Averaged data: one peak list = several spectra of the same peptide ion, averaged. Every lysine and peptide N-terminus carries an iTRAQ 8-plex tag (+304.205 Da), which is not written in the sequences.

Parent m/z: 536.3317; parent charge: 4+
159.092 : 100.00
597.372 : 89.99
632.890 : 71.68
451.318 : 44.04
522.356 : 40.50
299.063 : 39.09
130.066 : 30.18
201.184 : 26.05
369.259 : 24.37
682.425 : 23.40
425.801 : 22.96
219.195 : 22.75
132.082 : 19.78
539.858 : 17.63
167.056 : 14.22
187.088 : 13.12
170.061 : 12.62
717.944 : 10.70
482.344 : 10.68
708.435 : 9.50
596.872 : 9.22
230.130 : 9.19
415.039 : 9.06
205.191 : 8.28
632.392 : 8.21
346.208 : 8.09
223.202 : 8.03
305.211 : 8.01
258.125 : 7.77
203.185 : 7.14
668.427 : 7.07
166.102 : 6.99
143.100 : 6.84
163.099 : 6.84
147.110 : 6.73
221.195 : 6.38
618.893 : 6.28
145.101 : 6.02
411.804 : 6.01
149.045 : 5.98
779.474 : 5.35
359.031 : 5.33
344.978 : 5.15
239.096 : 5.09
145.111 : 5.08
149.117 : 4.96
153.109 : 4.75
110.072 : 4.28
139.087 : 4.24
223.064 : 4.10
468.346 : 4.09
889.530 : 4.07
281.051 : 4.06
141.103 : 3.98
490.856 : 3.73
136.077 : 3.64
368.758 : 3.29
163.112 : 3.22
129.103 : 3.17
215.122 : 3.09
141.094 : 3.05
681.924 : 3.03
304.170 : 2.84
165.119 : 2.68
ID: KLIDDAVAWAK
Assignment confidence: 0.99
PTMs: only the fixed ones | Chemical formula: C78[13C]21H164N23[15N]3O25 | Share of listed intensity explained: 57% | Backbone bonds with an ion: 10 of 10 | Protein match: Transaldolase B (talB, P0A870) | Order not fixed by the main ion series: none
Fragment matches:
159.092 immonium W
597.372 b5++
632.890 b6++
451.318 y1+
522.356 y2+
369.259 b1++
682.425 b7++
425.801 b2++
539.858 b4++
717.944 b8++
482.344 b3++
708.435 y3+
230.130 internal AW-CO
346.208 y3-NH3++
305.211 whole tag
258.125 internal AW
779.474 y4+

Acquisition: Biological source: Escherichia coli. Fragmented by HCD.